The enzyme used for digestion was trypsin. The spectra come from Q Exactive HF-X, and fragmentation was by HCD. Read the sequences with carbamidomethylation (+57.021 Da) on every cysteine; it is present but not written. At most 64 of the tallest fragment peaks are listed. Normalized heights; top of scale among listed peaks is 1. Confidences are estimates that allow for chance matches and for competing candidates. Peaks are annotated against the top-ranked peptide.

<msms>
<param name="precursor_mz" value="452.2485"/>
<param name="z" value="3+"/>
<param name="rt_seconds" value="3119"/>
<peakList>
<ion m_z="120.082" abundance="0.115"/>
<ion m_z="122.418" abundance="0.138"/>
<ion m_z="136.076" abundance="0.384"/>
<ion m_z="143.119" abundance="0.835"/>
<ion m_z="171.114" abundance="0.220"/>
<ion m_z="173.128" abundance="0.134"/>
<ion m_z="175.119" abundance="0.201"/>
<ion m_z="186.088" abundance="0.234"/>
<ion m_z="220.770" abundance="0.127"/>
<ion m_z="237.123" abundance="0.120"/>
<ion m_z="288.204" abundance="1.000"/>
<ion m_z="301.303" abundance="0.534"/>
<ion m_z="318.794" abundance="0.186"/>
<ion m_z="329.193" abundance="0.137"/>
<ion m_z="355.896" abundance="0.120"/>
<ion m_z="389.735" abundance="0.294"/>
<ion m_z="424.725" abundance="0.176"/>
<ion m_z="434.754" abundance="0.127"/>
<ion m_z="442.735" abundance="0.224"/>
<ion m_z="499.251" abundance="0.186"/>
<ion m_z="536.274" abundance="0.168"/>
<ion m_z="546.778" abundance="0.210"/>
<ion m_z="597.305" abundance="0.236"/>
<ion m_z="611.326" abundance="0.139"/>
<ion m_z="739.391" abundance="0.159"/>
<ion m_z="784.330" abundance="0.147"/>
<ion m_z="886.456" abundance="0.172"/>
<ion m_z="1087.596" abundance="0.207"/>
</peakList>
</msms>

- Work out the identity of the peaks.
  - 288.204: y2
- 143.119: a2
- 186.088: GQ internal
- 171.114: b2
- 175.119: y1
- 499.251: y8-NH3 2+
- 886.456: y7
- 536.274: y9 2+
- 739.391: y6
- 611.326: y5
- 120.082: Imm-F

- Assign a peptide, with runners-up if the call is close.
  GLIGQFQHADIR (99%)